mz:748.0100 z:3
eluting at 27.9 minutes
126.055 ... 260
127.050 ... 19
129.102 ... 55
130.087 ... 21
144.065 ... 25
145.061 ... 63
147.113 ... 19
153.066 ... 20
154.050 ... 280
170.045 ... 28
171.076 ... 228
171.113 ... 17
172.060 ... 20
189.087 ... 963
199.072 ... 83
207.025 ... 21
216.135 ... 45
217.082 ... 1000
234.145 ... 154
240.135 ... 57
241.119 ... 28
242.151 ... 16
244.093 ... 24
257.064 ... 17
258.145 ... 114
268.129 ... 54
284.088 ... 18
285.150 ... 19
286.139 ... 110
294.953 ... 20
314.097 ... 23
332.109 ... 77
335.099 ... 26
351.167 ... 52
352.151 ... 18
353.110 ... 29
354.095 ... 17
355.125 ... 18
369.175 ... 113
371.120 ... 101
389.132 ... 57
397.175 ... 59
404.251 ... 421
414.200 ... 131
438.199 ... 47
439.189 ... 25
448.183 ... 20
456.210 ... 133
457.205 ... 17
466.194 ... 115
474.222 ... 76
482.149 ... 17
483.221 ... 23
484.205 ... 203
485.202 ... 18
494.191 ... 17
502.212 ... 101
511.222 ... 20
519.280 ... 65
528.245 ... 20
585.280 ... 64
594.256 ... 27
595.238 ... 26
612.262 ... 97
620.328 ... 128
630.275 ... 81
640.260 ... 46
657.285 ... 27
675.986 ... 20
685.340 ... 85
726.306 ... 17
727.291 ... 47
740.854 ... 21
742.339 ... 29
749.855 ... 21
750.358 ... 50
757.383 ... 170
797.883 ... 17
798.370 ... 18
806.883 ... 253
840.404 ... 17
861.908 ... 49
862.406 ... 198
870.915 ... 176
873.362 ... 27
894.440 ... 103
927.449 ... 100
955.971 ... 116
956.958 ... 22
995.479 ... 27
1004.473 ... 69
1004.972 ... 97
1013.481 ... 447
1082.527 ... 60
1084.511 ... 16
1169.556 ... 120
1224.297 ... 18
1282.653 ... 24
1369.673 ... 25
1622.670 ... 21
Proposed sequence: SEN(deam)GLQNESLSSTHHTDGLSK
Posterior probability: 0.99
Formula: C90H144N28O39; Monoisotopic mass: 2241.0145 Da; Error: -2.8 ppm; Explained intensity: 75%; Protein match: Sentrin-specific protease 6 (SENP6, Q9GZR1); Protein positions: 890-910; Protein's organism: Homo sapiens; Neutral mass: 2241.008 Da; Order not fixed by the main ion series: S1-E2, G18-L19
Assigned peaks:
ion	m/z
b2	217.08
a2	189.09
y19(2+)	1013.48
y4	404.25
y15(2+)	806.88
b5-H2O	484.21
y16-NH3(2+)	862.41
y16(2+)	870.92
y7	757.38
y2	234.15
internal N(deam)GLQ	414.20
y6	620.33
y11	1169.56
y18(2+)	955.97
internal GLS	258.15
internal N(deam)GL	286.14
y8	894.44
b5	502.21
b4-H2O	371.12
y17(2+)	927.45
b6-H2O	612.26
y19-NH3(2+)	1004.97
y13(2+)	685.34
b2-H2O	199.07
b6	630.28
b3	332.11
a5	474.22
y19-H2O(2+)	1004.47
y5	519.28
y11(2+)	585.28
y10	1082.53
b4	389.13
internal GLS-H2O	240.14
y1-H2O	129.10
y16-H2O(2+)	861.91
b7-NH3	727.29
y2-H2O	216.14
p-NH3(3+)	742.34
y9	995.48
b8	873.36
y13	1369.67
y12	1282.65
internal NE	244.09
b3-H2O	314.10
y14(2+)	749.86
y1-NH3	130.09
y14-H2O(2+)	740.85
y19(3+)	675.99
y1	147.11
y15-NH3(2+)	798.37
y15-H2O(2+)	797.88
b7-H2O	726.31
internal GL	171.11
internal LQ	242.15

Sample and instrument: The material is from Homo sapiens. Proteolysis: trypsin. Frag. method: HCD.